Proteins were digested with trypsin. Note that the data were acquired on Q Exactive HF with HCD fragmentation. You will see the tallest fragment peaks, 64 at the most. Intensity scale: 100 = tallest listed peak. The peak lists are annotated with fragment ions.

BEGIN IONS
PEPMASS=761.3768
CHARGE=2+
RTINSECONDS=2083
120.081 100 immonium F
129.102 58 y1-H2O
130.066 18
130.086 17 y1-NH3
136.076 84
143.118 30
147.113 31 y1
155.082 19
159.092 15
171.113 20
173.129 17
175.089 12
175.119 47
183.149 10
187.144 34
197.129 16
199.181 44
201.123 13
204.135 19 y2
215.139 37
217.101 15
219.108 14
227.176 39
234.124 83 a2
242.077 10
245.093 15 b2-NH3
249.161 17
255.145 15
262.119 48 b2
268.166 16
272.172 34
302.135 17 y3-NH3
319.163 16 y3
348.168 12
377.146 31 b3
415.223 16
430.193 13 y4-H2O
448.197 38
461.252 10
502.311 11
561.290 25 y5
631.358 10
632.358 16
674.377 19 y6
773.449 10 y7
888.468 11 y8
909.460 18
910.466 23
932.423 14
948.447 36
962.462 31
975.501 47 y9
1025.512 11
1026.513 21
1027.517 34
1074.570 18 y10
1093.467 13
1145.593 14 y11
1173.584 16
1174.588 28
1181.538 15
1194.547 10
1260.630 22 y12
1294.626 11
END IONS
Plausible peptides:
- NFDAVSDVLIEDGK (confidence 99%)
Mods: none; Formula: C66H104N16O25; Bonds covered: 11 of 13; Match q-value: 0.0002; Neutral mass: 1520.739 Da; Stretches of unproven order: N1-F2, I10-E11